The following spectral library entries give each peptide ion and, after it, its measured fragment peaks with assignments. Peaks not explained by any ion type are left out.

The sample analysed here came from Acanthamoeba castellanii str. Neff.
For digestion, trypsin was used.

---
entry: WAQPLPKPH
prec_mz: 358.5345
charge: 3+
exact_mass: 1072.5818
masses: [101.071, 110.072, 156.077, 159.092, 183.149, 200.103, 211.144, 226.155, 235.120, 253.129, 258.124, 369.155, 381.226, 386.182, 466.208, 478.277, 483.234, 688.414]
heights: [7, 20, 18, 50, 17, 17, 9, 28, 26, 100, 7, 31, 5, 11, 21, 87, 4, 41]
assignment: ["imm(Q)", "imm(H)", "y(1)", "imm(W)", "int PL-CO", "int AQ", "int PL", "int PK", "y(2)-H2O", "y(2)", "b(2)", "b(3)-NH3", "y(3)", "b(3)", "b(4)-NH3", "y(4)", "b(4)", "y(6)"]
Assignment confidence: 99%

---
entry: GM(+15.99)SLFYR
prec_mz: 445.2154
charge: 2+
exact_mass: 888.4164
masses: [104.053, 120.081, 136.076, 141.066, 158.092, 175.119, 205.064, 228.098, 274.085, 292.096, 321.156, 338.182, 468.222, 485.249, 598.334, 667.356, 685.366]
heights: [6, 14, 10, 14, 4, 22, 16, 3, 6, 5, 8, 12, 5, 38, 24, 12, 100]
assignment: ["imm(M)", "imm(F)", "imm(Y)", "b(2)-CH4SO", "y(1)-NH3", "y(1)", "b(2)", "b(3)-CH4SO", "b(3)-H2O", "b(3)", "y(2)-NH3", "y(2)", "y(3)-NH3", "y(3)", "y(4)", "y(5)-H2O", "y(5)"]
Assignment confidence: 99%

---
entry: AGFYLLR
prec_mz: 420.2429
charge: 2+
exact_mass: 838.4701
masses: [101.072, 120.081, 129.066, 136.076, 158.093, 175.119, 199.181, 227.176, 271.178, 276.135, 283.145, 288.203, 311.141, 401.287, 564.351, 711.424, 768.443]
heights: [8, 100, 11, 20, 3, 29, 13, 3, 3, 6, 13, 12, 2, 46, 99, 29, 41]
assignment: ["a(2)", "imm(F)", "b(2)", "imm(Y)", "y(1)-NH3", "y(1)", "int LL-CO", "int LL", "y(2)-NH3", "b(3)", "int FY-CO", "y(2)", "int FY", "y(3)", "y(4)", "y(5)", "y(6)"]
Assignment confidence: 99%

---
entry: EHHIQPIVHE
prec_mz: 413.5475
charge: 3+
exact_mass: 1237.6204
masses: [101.071, 102.056, 110.072, 148.061, 249.098, 267.109, 285.119, 384.188, 386.157, 404.166, 447.273, 497.269, 499.240, 516.267, 517.257, 594.327, 627.304, 705.353]
heights: [27, 16, 100, 7, 7, 16, 65, 25, 68, 28, 9, 8, 13, 45, 11, 47, 30, 15]
assignment: ["imm(Q)", "a(1)", "imm(H)", "y(1)", "b(2)-H2O", "b(2)", "y(2)", "y(3)", "b(3)-H2O", "b(3)", "int PIVH", "y(4)", "b(4)-H2O", "int HHIQ", "b(4)", "y(5)", "b(5)-H2O", "y(6)-NH3"]
Assignment confidence: 99%

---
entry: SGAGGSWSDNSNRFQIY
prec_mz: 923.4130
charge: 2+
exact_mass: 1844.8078
masses: [101.071, 120.081, 136.076, 145.062, 159.092, 182.081, 295.167, 399.161, 585.242, 703.299, 776.329, 840.429, 927.470, 1041.518, 1156.531, 1243.575, 1276.538, 1429.652, 1516.663, 1533.639, 1551.647, 1573.689]
heights: [13, 22, 31, 10, 32, 7, 12, 17, 8, 8, 15, 8, 12, 30, 43, 100, 8, 31, 10, 14, 9, 9]
assignment: ["imm(Q)", "imm(F)", "imm(Y)", "b(2)", "imm(W)", "y(1)", "y(2)", "b(6)-H2O", "b(7)-H2O", "b(14)-H2O++", "b(15)++", "y(6)", "y(7)", "y(8)", "y(9)", "y(10)", "b(13)", "y(11)", "y(12)", "b(15)-H2O", "b(15)", "y(13)"]
Assignment confidence: 99%